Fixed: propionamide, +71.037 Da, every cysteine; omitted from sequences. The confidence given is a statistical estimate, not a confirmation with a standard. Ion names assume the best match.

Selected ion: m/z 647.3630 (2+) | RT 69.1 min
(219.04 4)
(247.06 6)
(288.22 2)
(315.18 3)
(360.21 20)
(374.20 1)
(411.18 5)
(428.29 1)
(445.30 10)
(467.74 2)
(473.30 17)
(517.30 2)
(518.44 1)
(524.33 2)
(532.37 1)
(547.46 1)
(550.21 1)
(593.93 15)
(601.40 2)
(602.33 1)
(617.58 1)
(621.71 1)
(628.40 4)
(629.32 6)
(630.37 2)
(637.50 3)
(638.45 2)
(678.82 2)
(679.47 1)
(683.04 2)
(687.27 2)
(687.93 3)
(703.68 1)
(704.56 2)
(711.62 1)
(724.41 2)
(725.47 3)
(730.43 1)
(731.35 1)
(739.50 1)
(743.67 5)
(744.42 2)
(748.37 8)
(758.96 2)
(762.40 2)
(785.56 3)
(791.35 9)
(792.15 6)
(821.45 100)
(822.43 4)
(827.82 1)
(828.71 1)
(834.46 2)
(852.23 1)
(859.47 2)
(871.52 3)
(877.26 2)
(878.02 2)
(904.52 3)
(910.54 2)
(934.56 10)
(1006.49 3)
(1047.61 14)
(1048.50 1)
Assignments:
a2	219.04
b2	247.06
b3	360.21
y7(2+)	411.18
a4	445.30
y8(2+)	467.74
b4	473.30
a6	629.32
y7	821.45
y7+i	822.43
y8	934.56
b9	1006.49
y9	1047.61
y9+i	1048.50
Best hit: FVLLPSSFDIR, firm
Mods: none
Molecular formula: C62H96N14O16
Error: -1.1 ppm
Bond coverage: 4 of 10
Measured neutral mass: 1292.711 Da
Residues whose order the peaks leave open: F1-V2, P5-D9, I10-R11

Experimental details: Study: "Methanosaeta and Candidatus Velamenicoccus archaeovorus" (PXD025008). Experimental condition: run type: fraction series; organism: Methanosaeta and Candidatus Velamenicoccus archaeovorus (enrichment culture); material: cells; medium: methanogenic medium with limonene as carbon source; extract: 10 000 S pellet (10kS cells); fraction: gel slice 02. Proteins were proteolysed with trypsin. Which instrument and fragmentation? LTQ Orbitrap Velos and CID. The fragment scans are low resolution (about ±0.5 m/z).